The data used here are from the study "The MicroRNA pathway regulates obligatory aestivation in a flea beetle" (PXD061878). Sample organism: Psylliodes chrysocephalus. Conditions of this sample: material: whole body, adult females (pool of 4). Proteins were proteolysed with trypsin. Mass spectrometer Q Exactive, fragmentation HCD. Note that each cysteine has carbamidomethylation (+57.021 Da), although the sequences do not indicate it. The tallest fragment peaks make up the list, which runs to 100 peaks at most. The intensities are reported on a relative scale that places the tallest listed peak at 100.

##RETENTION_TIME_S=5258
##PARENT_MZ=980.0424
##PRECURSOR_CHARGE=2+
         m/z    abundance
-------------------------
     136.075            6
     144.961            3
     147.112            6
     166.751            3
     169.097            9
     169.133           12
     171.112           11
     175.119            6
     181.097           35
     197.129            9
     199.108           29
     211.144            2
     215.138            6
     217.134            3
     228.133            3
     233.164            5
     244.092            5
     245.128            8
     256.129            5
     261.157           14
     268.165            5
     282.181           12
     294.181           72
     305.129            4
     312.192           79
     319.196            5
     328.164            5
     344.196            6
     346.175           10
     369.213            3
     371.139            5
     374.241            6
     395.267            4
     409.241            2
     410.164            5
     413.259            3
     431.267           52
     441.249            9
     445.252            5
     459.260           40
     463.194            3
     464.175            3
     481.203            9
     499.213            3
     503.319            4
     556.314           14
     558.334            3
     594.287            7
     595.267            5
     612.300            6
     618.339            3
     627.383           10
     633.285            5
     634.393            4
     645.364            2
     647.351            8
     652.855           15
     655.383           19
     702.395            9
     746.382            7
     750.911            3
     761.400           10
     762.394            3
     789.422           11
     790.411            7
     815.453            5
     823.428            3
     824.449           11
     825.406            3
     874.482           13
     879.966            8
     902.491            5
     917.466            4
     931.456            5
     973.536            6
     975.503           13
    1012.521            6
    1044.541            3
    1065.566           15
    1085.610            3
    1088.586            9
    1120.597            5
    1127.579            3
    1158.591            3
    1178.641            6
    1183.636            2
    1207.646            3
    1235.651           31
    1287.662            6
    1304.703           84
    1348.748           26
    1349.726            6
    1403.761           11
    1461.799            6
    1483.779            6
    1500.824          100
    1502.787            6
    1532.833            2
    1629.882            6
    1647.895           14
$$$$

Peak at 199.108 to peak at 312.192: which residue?
Observed 113.084, residue mass 113.084, matched to leucine or isoleucine (L/I).

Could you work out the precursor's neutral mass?
1958.070 Da, calculated as (m/z − 1.00728) × 2.

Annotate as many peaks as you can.
147.112	y1 +K
261.157	y2 +N
374.241	y3 +L
647.351	y5 +CL
761.400	y6 +N
874.482	y7 +L
973.536	y8 +V
1120.597	y9 +F
1207.646	y10 +S
1304.703	y11 +P
652.855	y11^2+
1403.761	y12 +V
702.395	y12^2+
1500.824	y13 +P
750.911	y13^2+
1647.895	y14 +F
824.449	y14^2+
199.108	b2 +PT
312.192	b3 +L
459.260	b4 +F
556.314	b5 +P
655.383	b6 +V
1085.610	b10
1287.662	y11-17
1483.779	y13-17
1629.882	y14-18
815.453	y14-18^2+
181.097	b2-18
294.181	b3-18
441.249	b4-18
171.112	a2
431.267	a4
627.383	a6
169.133	int PV-28
197.129	int PV
215.138	int TL
217.134	int FP-28
228.133	int LN
245.128	int FP
344.196	int FPV

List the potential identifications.
PTLFPVPSFVLNCLLNK
ID confidence: 0.99

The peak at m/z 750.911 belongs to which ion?
m/z 750.911 is due to y13^2+, that is, the last 13 residues (PVPSFVLNCLLNK), charge 2+.

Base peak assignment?
m/z 1500.824 corresponds to y13, i.e. the last 13 residues (PVPSFVLNCLLNK), charge 1+.

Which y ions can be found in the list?
y1, y2, y3, y5, y6, y7, y8, y9, y10, y11, y12, y13 and y14.